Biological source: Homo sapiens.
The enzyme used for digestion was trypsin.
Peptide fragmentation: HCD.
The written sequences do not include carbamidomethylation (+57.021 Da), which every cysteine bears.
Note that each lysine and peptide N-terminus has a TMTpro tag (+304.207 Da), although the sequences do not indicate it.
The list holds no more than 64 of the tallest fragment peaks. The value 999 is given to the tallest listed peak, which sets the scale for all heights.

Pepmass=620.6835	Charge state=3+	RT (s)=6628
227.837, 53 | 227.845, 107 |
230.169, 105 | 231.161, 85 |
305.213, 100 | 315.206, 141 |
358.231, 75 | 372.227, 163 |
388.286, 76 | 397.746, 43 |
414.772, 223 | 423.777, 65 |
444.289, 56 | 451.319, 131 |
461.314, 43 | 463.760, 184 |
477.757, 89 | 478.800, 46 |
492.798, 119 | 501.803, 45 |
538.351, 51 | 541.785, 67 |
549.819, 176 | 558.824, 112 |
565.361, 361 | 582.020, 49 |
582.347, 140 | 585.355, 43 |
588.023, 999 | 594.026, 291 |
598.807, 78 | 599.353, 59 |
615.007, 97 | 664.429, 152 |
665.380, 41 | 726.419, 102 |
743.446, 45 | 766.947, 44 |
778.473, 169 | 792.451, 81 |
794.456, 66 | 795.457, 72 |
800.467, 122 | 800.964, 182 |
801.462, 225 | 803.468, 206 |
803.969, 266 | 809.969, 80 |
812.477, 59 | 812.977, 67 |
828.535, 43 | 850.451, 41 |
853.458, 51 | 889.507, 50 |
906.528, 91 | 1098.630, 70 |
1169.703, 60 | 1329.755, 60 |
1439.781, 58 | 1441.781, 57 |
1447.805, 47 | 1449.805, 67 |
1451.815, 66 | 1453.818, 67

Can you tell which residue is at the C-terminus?
Residue: lysine (K).

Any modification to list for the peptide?
Yes, modified as follows: phosphorylation on S3.

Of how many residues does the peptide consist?
A total of 10 residues.

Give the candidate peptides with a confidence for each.
RVS(ph)NIQNVNK 0.99

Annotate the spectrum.
231.161: b1(2+)
305.213: cleaved tag
315.206: b3-H3PO4(2+)
372.227: b4-H3PO4(2+)
451.319: y1
461.314: b1
477.757: b5(2+)
492.798: b6-H3PO4(2+)
541.785: b6(2+)
549.819: b7-H3PO4(2+)
558.824: y7-NH3(2+)
565.361: y2
588.023: parent-H3PO4(3+)
598.807: b7(2+)
599.353: b8-H3PO4(2+)
615.007: parent-NH3(3+)
664.429: y3
743.446: b4-H3PO4
778.473: y4
889.507: y5-NH3
906.528: y5
1098.630: b7-H3PO4

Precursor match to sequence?
The m/z calculates to 620.6831, so the error is +0.6 ppm.